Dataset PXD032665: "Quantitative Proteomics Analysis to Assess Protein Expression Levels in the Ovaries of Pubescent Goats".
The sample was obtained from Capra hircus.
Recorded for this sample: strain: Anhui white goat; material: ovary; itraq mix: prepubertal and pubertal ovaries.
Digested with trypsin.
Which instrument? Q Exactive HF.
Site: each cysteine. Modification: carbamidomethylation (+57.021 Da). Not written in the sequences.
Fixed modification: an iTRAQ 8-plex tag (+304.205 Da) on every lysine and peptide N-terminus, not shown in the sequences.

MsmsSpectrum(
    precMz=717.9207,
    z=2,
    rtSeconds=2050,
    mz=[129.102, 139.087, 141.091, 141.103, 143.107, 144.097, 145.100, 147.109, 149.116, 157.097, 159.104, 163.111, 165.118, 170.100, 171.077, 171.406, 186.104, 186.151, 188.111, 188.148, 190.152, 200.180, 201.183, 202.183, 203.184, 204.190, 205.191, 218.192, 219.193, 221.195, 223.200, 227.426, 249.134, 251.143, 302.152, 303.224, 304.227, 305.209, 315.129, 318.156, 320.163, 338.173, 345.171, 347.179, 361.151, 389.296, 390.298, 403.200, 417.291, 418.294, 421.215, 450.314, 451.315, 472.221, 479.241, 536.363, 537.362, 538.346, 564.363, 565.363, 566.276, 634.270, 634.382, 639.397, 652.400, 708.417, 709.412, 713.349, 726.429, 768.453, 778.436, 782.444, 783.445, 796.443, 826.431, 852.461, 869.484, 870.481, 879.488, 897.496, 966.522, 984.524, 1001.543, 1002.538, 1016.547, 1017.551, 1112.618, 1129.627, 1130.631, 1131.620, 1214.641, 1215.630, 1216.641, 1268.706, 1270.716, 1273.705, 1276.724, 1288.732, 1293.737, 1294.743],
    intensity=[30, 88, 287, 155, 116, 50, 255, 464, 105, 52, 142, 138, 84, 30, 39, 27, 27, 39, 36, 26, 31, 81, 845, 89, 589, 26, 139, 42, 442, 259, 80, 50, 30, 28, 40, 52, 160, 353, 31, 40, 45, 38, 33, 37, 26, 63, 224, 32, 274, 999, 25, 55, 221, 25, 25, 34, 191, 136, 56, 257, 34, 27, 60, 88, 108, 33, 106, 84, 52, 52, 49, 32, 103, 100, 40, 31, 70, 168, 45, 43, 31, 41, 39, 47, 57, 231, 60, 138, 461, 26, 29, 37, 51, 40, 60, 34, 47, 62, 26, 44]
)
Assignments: 305.21: intact tag, 390.30: a1, 418.29: b1, 451.32: y1, 537.36: a2, 538.35: y2, 565.36: b2, 634.38: b3-H2O, 639.40: y3, 652.40: b3, 708.42: y4-H2O, 709.41: b4, 726.43: y4, 768.45: a5, 778.44: b5-H2O, 783.45: y5, 796.44: b5, 852.46: y6-H2O, 870.48: y6, 879.49: b6-H2O, 897.50: b6, 966.52: b7-H2O, 984.52: b7, 1017.55: y7
Suggested sequence: LFSGSTSK
Confidence: near certain
Precursor error: -4.9 ppm | Intensity explained: 33% | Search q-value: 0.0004 | Residues whose order the peaks leave open: none